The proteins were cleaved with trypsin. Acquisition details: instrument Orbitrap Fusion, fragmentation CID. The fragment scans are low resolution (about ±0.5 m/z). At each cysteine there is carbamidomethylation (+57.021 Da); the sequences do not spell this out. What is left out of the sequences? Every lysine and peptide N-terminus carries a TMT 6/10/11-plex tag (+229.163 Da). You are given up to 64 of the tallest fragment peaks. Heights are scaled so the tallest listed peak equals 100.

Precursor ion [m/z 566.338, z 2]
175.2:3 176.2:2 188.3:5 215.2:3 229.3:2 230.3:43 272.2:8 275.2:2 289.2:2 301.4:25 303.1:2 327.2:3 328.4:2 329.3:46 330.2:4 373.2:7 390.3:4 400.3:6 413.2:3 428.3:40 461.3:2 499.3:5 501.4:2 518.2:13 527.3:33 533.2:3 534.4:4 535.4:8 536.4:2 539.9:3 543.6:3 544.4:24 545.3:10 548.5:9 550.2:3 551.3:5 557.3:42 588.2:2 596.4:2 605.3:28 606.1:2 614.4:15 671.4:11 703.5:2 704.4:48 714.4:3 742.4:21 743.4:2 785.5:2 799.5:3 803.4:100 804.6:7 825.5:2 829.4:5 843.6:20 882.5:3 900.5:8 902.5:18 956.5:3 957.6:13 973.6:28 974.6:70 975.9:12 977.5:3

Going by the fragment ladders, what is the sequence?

The precursor ion at m/z 566.338 carries charge 2+, so its neutral mass is 1130.661 Da.

The y series is read from the C-terminus and starts from water plus a proton (19.018):
y1 175.2: +156.2 = R
y 289.2: +114.0 = possibly N, or G + G
y 390.3: +101.1 = T
y 461.3: +71.0 = A
y 518.2: +56.9 = G
y 605.3: +87.1 = S
y 704.4: +99.1 = V
y 803.4: +99.0 = V
From the last y ion to the whole peptide (MH+): 328.3 = V with the terminal +229.16

Take a proton (1.007) as the start and read the b series from the N-terminus:
b1 329.3: +328.3 = V with the terminal +229.16
b2 428.3: +99.0 = V
b3 527.3: +99.0 = V
b4 614.4: +87.1 = S
b5 671.4: +57.0 = G
b6 742.4: +71.0 = A
b7 843.6: +101.2 = T
b8 900.5: +56.9 = G
b9 957.6: +57.1 = G
MH+ minus water minus the last b ion: 156.1 = R

The peptide assignment is VVVSGATGGR, for which the calculated mass is 1130.661 Da.

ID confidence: 99%
Peak annotations: 803.4 y9, 704.4 y8, 329.3 b1, 557.3 precursor-18^2, 428.3 b2, 527.3 b3, 605.3 y7, 301.4 a1, 742.4 b6, 843.6 b7, 614.4 b4, 957.6 b9, 518.2 y6, 671.4 b5, 900.5 b8, 804.6 y9+i, 373.2 y4-17, 400.3 a2, 499.3 a3, 390.3 y4, 714.4 a6, 882.5 b8-18, 175.2 y1, 215.2 y2-17, 743.4 b6+i, 588.2 y7-17, 596.4 b4-18, 461.3 y5, 785.5 y9-18, 825.5 b7-18, 289.2 y3, 606.1 y7+i